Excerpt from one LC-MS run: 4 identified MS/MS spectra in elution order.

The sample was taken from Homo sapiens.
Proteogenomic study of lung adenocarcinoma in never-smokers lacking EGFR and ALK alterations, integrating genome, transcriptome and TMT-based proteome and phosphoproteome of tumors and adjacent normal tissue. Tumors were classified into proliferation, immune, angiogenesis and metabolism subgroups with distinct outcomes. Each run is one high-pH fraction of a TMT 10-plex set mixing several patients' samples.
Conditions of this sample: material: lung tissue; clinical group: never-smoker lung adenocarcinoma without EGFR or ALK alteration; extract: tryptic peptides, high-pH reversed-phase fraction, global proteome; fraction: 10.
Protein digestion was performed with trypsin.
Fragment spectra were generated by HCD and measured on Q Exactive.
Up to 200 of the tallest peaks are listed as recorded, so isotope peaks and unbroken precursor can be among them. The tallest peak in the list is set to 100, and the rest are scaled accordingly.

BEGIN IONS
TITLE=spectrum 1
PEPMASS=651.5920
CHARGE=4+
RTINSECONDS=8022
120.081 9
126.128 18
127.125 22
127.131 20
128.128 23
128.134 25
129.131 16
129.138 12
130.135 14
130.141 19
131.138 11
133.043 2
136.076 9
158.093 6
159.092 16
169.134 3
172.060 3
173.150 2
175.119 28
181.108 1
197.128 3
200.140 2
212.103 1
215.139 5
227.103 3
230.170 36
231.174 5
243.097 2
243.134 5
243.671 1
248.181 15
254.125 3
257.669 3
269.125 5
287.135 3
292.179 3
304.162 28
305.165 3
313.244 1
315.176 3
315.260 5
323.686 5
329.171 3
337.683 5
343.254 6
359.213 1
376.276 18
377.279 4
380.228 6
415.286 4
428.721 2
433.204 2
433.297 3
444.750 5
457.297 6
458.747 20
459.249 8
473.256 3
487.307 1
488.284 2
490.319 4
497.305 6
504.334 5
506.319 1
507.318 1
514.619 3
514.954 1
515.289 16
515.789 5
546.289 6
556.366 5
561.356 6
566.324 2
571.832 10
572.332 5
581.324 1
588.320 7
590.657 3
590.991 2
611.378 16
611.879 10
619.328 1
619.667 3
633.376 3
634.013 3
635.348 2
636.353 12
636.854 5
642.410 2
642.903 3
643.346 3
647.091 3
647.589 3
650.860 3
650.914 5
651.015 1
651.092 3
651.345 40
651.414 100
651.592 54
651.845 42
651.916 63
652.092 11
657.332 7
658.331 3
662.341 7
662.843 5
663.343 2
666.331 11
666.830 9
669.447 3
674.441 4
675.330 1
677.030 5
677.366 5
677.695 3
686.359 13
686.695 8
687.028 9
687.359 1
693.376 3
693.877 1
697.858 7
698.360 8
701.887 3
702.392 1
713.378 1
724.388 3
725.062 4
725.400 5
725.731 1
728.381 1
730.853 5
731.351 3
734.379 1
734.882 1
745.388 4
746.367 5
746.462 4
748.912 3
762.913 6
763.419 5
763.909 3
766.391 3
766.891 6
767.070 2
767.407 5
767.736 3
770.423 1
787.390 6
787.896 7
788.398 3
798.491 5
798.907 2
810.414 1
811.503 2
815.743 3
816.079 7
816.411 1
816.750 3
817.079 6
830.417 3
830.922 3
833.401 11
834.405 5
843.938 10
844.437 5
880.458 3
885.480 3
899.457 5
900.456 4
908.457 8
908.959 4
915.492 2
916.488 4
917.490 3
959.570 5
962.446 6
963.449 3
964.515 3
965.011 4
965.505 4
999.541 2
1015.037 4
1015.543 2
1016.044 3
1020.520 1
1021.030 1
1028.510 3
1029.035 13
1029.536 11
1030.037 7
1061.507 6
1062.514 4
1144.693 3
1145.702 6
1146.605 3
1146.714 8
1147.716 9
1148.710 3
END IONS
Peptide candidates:
* (tmt)-RQC(cam)IEIIENRVESAEIEER with an M+1 precursor, probability 0.99
Peak identities: 175.119 -> y1+, 304.162 -> y2+, 433.204 -> y3+, 546.289 -> y4+, 675.330 -> y5+, 746.367 -> y6+, 833.401 -> y7+, 962.446 -> y8+, 1061.507 -> y9+, 666.331 -> y11++, 730.853 -> y12++, 787.390 -> y13++, 843.938 -> y14++, 908.457 -> y15++, 257.669 -> b2++, 337.683 -> b3++, 916.488 -> b5+, 458.747 -> b5++, 515.289 -> b6++, 571.832 -> b7++, 636.353 -> b8++, 693.376 -> b9++, 514.619 -> b10+++, 885.480 -> b12++, 590.657 -> b12+++, 619.667 -> b13+++, 964.515 -> b14++, 643.346 -> b14+++, 1029.035 -> b15++, 686.359 -> b15+++, 767.070 -> b17+++, 158.093 -> y1-NH3+, 287.135 -> y2-NH3+, 497.305 -> b2-NH3+, 657.332 -> b3-NH3+, 329.171 -> b3-NH3++, 770.423 -> b4-NH3+, 899.457 -> b5-NH3+, 762.913 -> b10-NH3++, 1020.520 -> b15-NH3++, 647.091 -> prec-NH3++++, 651.345 -> prec++++, 215.139 -> internal-IE-CO, 243.134 -> internal-IE, 133.043 -> imm. C(cam), 230.170 -> cleaved tag, 126.128 -> reporter ion, 127.125 -> reporter ion, 127.131 -> reporter ion, 128.128 -> reporter ion, 128.134 -> reporter ion, 129.131 -> reporter ion, 129.138 -> reporter ion, 130.135 -> reporter ion, 130.141 -> reporter ion, 131.138 -> reporter ion, 231.174 -> cleaved tag isotope, 305.165 -> y2+ isotope, 459.249 -> b5++ isotope, 514.954 -> b10+++ isotope, 515.789 -> b6++ isotope, 572.332 -> b7++ isotope, 590.991 -> b12+++ isotope, 636.854 -> b8++ isotope, 651.592 -> prec++++ isotope, 651.845 -> prec++++ 2nd isotope, 652.092 -> prec++++ 3rd isotope, 658.331 -> b3-NH3+ isotope, 666.830 -> y11++ isotope, 686.695 -> b15+++ isotope, 687.028 -> b15+++ 2nd isotope, 687.359 -> b15+++ 3rd isotope, 693.877 -> b9++ isotope, 731.351 -> y12++ isotope, 763.419 -> b10-NH3++ isotope, 767.407 -> b17+++ isotope, 767.736 -> b17+++ 2nd isotope, 787.896 -> y13++ isotope, 788.398 -> y13++ 2nd isotope, 834.405 -> y7+ isotope, 844.437 -> y14++ isotope, 900.456 -> b5-NH3+ isotope, 908.959 -> y15++ isotope, 917.490 -> b5+ isotope, 963.449 -> y8+ isotope, 965.011 -> b14++ isotope, 965.505 -> b14++ 2nd isotope, 1021.030 -> b15-NH3++ isotope, 1029.536 -> b15++ isotope, 1030.037 -> b15++ 2nd isotope, 1062.514 -> y9+ isotope

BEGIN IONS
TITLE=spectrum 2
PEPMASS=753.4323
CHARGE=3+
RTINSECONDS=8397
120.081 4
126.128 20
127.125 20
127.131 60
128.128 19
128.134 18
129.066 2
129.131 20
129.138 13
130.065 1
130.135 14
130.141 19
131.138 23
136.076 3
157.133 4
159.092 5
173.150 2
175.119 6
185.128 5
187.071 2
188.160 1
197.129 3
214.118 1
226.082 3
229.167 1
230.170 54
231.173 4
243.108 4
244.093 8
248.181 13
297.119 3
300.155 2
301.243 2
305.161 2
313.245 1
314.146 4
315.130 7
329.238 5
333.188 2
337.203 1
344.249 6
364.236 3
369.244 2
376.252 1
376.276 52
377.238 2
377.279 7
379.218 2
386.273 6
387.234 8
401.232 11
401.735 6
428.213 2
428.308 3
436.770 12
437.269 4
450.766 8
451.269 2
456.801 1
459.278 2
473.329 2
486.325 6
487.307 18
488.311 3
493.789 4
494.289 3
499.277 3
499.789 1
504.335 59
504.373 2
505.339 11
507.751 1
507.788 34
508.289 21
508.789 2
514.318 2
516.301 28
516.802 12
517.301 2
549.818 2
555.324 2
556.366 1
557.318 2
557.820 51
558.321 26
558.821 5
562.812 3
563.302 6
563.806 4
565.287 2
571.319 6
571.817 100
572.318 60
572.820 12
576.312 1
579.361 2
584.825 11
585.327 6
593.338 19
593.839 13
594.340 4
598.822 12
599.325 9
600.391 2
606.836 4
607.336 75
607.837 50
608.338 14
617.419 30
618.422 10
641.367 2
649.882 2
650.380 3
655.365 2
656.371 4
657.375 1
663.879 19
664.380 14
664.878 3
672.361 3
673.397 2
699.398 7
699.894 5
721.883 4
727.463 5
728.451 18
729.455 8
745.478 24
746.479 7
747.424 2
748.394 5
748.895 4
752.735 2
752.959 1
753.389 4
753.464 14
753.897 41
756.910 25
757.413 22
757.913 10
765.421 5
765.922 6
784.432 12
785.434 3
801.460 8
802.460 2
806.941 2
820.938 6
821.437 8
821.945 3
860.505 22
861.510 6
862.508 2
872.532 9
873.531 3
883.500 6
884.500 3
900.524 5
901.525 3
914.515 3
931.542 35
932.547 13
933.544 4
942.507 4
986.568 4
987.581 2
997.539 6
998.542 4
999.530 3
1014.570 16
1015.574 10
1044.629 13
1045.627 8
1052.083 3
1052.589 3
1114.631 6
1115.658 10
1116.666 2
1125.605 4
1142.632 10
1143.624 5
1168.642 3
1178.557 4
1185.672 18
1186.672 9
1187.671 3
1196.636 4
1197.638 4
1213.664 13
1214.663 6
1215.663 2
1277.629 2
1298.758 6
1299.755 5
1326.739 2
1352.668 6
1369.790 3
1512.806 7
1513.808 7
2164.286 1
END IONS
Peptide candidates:
* (tmt)-RWTQVNQAIADQLQK(tmt) with an M+1 precursor, probability 0.99
Peak identities: 376.276 -> y1+, 504.335 -> y2+, 617.419 -> y3+, 745.478 -> y4+, 860.505 -> y5+, 931.542 -> y6+, 1044.629 -> y7+, 1115.658 -> y8+, 386.273 -> b1+, 673.397 -> b3+, 337.203 -> b3++, 801.460 -> b4+, 401.232 -> b4++, 900.524 -> b5+, 450.766 -> b5++, 1014.570 -> b6+, 507.788 -> b6++, 1142.632 -> b7+, 571.817 -> b7++, 1213.664 -> b8+, 607.336 -> b8++, 1326.739 -> b9+, 663.879 -> b9++, 699.398 -> b10++, 1512.806 -> b11+, 756.910 -> b11++, 820.938 -> b12++, 486.325 -> y2-H2O+, 487.307 -> y2-NH3+, 600.391 -> y3-NH3+, 727.463 -> y4-H2O+, 728.451 -> y4-NH3+, 914.515 -> y6-NH3+, 549.818 -> y8-NH3++, 555.324 -> b2-NH3+, 656.371 -> b3-NH3+, 784.432 -> b4-NH3+, 883.500 -> b5-NH3+, 997.539 -> b6-NH3+, 499.277 -> b6-NH3++, 1125.605 -> b7-NH3+, 562.812 -> b7-H2O++, 563.302 -> b7-NH3++, 1196.636 -> b8-NH3+, 598.822 -> b8-NH3++, 655.365 -> b9-NH3++, 748.394 -> b11-NH3++, 872.532 -> a5+, 986.568 -> a6+, 1114.631 -> a7+, 1185.672 -> a8+, 1298.758 -> a9+, 747.424 -> prec-NH3+++, 157.133 -> internal-AI-CO, 185.128 -> internal-AI, 187.071 -> internal-AD, 214.118 -> internal-VN, 243.108 -> internal-NQ, 244.093 -> internal-DQ, 300.155 -> internal-IAD, 314.146 -> internal-NQA, 315.130 -> internal-ADQ, 428.213 -> internal-IADQ, 159.092 -> imm. W, 230.170 -> cleaved tag, 126.128 -> reporter ion, 127.125 -> reporter ion, 127.131 -> reporter ion, 128.128 -> reporter ion, 128.134 -> reporter ion, 129.131 -> reporter ion, 129.138 -> reporter ion, 130.135 -> reporter ion, 130.141 -> reporter ion, 131.138 -> reporter ion, 231.173 -> cleaved tag isotope, 377.279 -> y1+ isotope, 401.735 -> b4++ isotope, 451.269 -> b5++ isotope, 488.311 -> y2-NH3+ isotope, 505.339 -> y2+ isotope, 508.289 -> b6++ isotope, 508.789 -> b6++ 2nd isotope, 563.806 -> b7-NH3++ isotope, 572.318 -> b7++ isotope, 572.820 -> b7++ 2nd isotope, 599.325 -> b8-NH3++ isotope, 607.837 -> b8++ isotope, 608.338 -> b8++ 2nd isotope, 618.422 -> y3+ isotope, 657.375 -> b3-NH3+ isotope, 664.380 -> b9++ isotope, 664.878 -> b9++ 2nd isotope, 699.894 -> b10++ isotope, 729.455 -> y4-NH3+ isotope, 746.479 -> y4+ isotope, 748.895 -> b11-NH3++ isotope, 757.413 -> b11++ isotope, 757.913 -> b11++ 2nd isotope, 785.434 -> b4-NH3+ isotope, 802.460 -> b4+ isotope, 821.437 -> b12++ isotope, 821.945 -> b12++ 2nd isotope, 861.510 -> y5+ isotope, 862.508 -> y5+ 2nd isotope, 873.531 -> a5+ isotope, 884.500 -> b5-NH3+ isotope, 901.525 -> b5+ isotope, 932.547 -> y6+ isotope, 933.544 -> y6+ 2nd isotope, 998.542 -> b6-NH3+ isotope, 1015.574 -> b6+ isotope, 1045.627 -> y7+ isotope, 1116.666 -> y8+ isotope, 1186.672 -> a8+ isotope, 1187.671 -> a8+ 2nd isotope, 1197.638 -> b8-NH3+ isotope, 1214.663 -> b8+ isotope, 1215.663 -> b8+ 2nd isotope, 1299.755 -> a9+ isotope, 1513.808 -> b11+ isotope

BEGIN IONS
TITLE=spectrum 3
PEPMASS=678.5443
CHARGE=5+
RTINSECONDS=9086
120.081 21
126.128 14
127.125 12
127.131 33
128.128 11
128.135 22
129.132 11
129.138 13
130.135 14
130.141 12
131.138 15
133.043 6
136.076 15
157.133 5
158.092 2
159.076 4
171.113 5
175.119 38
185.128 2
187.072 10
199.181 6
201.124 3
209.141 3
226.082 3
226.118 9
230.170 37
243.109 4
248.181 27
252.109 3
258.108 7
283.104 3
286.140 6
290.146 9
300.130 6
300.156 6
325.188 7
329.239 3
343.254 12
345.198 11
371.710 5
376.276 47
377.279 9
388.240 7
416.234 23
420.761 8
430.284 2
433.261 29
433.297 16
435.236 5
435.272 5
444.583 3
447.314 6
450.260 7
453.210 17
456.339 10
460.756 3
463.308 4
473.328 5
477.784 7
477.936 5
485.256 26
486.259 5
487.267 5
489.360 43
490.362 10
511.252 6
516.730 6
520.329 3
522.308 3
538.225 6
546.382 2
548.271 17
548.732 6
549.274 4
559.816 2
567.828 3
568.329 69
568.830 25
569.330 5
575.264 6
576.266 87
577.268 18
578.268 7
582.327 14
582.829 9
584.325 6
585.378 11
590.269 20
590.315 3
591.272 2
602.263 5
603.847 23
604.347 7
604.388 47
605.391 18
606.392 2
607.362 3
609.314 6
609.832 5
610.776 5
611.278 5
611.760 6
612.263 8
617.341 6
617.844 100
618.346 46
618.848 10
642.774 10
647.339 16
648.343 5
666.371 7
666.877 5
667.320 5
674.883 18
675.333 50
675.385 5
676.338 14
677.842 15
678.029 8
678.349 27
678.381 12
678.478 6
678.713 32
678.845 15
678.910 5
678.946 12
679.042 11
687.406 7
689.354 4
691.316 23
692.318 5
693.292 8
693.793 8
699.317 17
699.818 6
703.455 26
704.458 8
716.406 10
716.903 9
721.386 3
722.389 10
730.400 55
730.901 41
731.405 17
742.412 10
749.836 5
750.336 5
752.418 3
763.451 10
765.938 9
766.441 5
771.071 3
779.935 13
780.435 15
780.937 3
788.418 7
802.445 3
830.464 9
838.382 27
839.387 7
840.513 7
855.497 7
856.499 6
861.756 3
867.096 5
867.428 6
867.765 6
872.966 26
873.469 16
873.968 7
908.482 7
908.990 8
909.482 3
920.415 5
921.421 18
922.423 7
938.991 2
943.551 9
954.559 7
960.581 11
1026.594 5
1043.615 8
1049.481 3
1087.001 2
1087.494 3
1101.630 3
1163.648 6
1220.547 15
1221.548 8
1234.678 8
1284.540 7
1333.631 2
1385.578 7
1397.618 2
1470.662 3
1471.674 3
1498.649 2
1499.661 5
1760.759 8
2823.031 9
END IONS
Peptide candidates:
* (tmt)-DAC(cam)VISSDFHERDTFYIFNHVDIK(tmt) with an M+2 precursor, probability 0.90
Peak identities: 376.276 -> y1+, 489.360 -> y2+, 604.388 -> y3+, 703.455 -> y4+, 840.513 -> y5+, 420.761 -> y5++, 954.559 -> y6+, 477.784 -> y6++, 1101.630 -> y7+, 867.096 -> y19+++, 345.198 -> b1+, 416.234 -> b2+, 576.266 -> b3+, 675.333 -> b4+, 788.418 -> b5+, 1087.001 -> b16++, 1333.631 -> b20-H2O++, 388.240 -> a2+, 548.271 -> a3+, 647.339 -> a4+, 120.081 -> imm. F, 133.043 -> imm. C(cam), 136.076 -> imm. Y, 230.170 -> cleaved tag, 126.128 -> reporter ion, 127.125 -> reporter ion, 127.131 -> reporter ion, 128.128 -> reporter ion, 128.135 -> reporter ion, 129.132 -> reporter ion, 129.138 -> reporter ion, 130.135 -> reporter ion, 130.141 -> reporter ion, 131.138 -> reporter ion, 377.279 -> y1+ isotope, 490.362 -> y2+ isotope, 549.274 -> a3+ isotope, 577.268 -> b3+ isotope, 578.268 -> b3+ 2nd isotope, 605.391 -> y3+ isotope, 606.392 -> y3+ 2nd isotope, 648.343 -> a4+ isotope, 676.338 -> b4+ isotope, 704.458 -> y4+ isotope, 867.428 -> y19+++ isotope, 867.765 -> y19+++ 2nd isotope, 1087.494 -> b16++ isotope

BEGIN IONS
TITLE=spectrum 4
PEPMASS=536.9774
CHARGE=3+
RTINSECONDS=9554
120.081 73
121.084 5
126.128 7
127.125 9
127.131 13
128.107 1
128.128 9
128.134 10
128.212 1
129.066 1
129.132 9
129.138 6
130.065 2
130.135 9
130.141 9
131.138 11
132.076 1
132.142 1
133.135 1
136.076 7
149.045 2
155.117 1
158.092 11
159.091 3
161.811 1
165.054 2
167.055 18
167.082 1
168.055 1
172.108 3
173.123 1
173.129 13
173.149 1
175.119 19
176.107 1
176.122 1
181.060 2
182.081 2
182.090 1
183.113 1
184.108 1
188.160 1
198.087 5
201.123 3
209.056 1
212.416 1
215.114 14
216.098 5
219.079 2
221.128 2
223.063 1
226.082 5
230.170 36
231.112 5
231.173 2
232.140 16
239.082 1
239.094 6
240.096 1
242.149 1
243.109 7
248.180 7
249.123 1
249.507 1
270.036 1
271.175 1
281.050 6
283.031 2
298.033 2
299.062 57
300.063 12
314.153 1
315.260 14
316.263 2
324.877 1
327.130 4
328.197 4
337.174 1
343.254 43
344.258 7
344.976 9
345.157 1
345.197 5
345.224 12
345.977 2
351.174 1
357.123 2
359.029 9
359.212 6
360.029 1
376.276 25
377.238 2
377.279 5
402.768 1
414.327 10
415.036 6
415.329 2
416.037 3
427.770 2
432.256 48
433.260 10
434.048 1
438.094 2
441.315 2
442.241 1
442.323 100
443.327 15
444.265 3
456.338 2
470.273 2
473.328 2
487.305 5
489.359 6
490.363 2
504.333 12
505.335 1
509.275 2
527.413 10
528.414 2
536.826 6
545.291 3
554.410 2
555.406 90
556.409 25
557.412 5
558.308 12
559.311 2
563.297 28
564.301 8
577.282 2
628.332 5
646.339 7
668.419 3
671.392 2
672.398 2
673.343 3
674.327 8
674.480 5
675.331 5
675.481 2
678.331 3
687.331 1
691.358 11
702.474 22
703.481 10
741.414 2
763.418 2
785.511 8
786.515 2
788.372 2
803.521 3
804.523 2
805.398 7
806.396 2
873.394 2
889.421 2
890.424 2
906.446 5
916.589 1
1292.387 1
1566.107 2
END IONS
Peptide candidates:
* (tmt)-LVIFTNQMSIGR with an M+1 precursor, probability 0.99
Peak identities: 175.119 -> y1+, 232.140 -> y2+, 345.224 -> y3+, 432.256 -> y4+, 563.297 -> y5+, 691.358 -> y6+, 805.398 -> y7+, 906.446 -> y8+, 343.254 -> b1+, 442.323 -> b2+, 555.406 -> b3+, 702.474 -> b4+, 803.521 -> b5+, 158.092 -> y1-NH3+, 215.114 -> y2-NH3+, 328.197 -> y3-NH3+, 545.291 -> y5-H2O+, 673.343 -> y6-H2O+, 674.327 -> y6-NH3+, 337.174 -> y6-H2O++, 788.372 -> y7-NH3+, 889.421 -> y8-NH3+, 785.511 -> b5-H2O+, 315.260 -> a1+, 414.327 -> a2+, 527.413 -> a3+, 674.480 -> a4+, 173.129 -> internal-SI-CO, 183.113 -> internal-SI-H2O, 198.087 -> internal-TN-H2O, 201.123 -> internal-SI, 216.098 -> internal-TN, 219.079 -> internal-MS, 221.128 -> internal-FT-CO, 231.112 -> internal-FT-H2O, 243.109 -> internal-NQ, 249.123 -> internal-FT, 120.081 -> imm. F, 230.170 -> cleaved tag, 126.128 -> reporter ion, 127.125 -> reporter ion, 127.131 -> reporter ion, 128.128 -> reporter ion, 128.134 -> reporter ion, 129.132 -> reporter ion, 129.138 -> reporter ion, 130.135 -> reporter ion, 130.141 -> reporter ion, 131.138 -> reporter ion, 121.084 -> imm. F isotope, 132.142 -> reporter ion isotope, 176.122 -> y1+ isotope, 231.173 -> cleaved tag isotope, 316.263 -> a1+ isotope, 344.258 -> b1+ isotope, 415.329 -> a2+ isotope, 433.260 -> y4+ isotope, 443.327 -> b2+ isotope, 528.414 -> a3+ isotope, 556.409 -> b3+ isotope, 557.412 -> b3+ 2nd isotope, 564.301 -> y5+ isotope, 675.331 -> y6-NH3+ isotope, 675.481 -> a4+ isotope, 703.481 -> b4+ isotope, 786.515 -> b5-H2O+ isotope, 804.523 -> b5+ isotope, 806.396 -> y7+ isotope, 890.424 -> y8-NH3+ isotope